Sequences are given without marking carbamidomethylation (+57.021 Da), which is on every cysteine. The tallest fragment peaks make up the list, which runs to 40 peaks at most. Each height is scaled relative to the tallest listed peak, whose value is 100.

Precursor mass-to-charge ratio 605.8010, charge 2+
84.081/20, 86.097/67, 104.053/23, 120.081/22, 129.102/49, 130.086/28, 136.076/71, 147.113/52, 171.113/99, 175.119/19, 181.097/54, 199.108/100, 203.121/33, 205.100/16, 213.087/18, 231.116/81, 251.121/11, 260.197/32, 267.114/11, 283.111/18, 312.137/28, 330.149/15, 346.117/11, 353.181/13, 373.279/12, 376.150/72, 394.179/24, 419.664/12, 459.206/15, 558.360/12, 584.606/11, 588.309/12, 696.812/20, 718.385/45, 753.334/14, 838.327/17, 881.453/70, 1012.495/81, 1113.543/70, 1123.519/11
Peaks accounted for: {"147.113": "y1", "260.197": "y2", "373.279": "y3", "558.360": "y5", "718.385": "y6", "881.453": "y7", "1012.495": "y8", "1113.543": "y9", "199.108": "b2", "330.149": "b3", "838.327": "b7", "129.102": "y1-H2O", "130.086": "y1-NH3", "181.097": "b2-H2O", "312.137": "b3-H2O", "171.113": "a2", "346.117": "int. CNA", "459.206": "int. CNAL", "84.081": "immonium K-NH3", "86.097": "immonium L/I", "104.053": "immonium M", "136.076": "immonium Y"}
Sequence: PTMYCNALIK (prob. 0.99)
Mods: only the fixed ones; Formula: C53H87N13O15S2; Mass error: -1.0 ppm; Cleavages seen: 8 of 9; Protein: Sarcosine dehydrogenase (PSYICH_LOCUS4877, A0A9P0GBV2); Position in protein: 181-190; Protein's organism: Psylliodes chrysocephalus; Stretches of unproven order: N6-A7

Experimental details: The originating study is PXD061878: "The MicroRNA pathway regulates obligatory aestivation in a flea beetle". Taxonomy: Psylliodes chrysocephalus. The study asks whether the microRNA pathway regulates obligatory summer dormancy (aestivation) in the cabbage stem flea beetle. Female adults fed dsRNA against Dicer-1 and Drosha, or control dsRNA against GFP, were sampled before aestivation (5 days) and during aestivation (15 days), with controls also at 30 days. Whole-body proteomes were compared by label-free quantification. The sample: material: whole body, adult females (pool of 4). Digested with trypsin. The instrument was Q Exactive, and the fragmentation method was HCD.